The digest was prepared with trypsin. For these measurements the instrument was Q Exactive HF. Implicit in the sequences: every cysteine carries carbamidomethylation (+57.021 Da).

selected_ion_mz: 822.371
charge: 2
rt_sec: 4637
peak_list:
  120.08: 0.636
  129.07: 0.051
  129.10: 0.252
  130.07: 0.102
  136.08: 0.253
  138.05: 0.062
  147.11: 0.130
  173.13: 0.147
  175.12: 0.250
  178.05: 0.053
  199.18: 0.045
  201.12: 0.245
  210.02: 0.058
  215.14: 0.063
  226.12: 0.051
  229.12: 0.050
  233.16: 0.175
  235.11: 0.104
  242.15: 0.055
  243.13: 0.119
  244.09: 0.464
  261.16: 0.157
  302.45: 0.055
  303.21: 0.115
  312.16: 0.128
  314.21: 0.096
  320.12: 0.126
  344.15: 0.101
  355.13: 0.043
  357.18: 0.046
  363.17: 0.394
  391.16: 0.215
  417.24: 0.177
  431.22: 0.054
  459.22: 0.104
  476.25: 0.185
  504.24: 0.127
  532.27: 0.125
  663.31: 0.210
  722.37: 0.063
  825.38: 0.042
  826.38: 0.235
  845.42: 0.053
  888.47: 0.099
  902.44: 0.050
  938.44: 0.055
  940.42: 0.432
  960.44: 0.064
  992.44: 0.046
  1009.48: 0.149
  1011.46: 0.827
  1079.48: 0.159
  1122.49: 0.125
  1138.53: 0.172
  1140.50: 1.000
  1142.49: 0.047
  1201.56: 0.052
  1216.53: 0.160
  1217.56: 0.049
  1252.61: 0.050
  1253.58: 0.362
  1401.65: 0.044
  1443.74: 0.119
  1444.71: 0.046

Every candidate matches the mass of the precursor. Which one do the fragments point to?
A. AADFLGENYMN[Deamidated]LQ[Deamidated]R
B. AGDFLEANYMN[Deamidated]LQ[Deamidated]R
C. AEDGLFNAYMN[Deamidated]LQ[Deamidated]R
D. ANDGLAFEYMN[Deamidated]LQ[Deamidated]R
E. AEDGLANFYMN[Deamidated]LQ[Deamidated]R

Select B (AGDFLEANYMN[Deamidated]LQ[Deamidated]R). Ion types: b and y; matched: 6 for A, 13 for B, 6 for C, 5 for D and 5 for E.

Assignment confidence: high
Assignments:
1140.50	y9
1011.46	y8
120.08	Imm-F
244.09	b3
940.42	y7
363.17	a4
1253.58	y10
136.08	Imm-Y
175.12	y1
201.12	internal-N[Deamidated]L-CO
826.38	y6
391.16	b4
663.31	y5
476.25	a5
417.24	y3
233.16	internal-FL-CO
261.16	internal-FL
504.24	b5
320.12	internal-GDF
1122.49	y9-H2O
532.27	y4
243.13	internal-LE
215.14	internal-LE-CO
129.07	b2
229.12	internal-N[Deamidated]L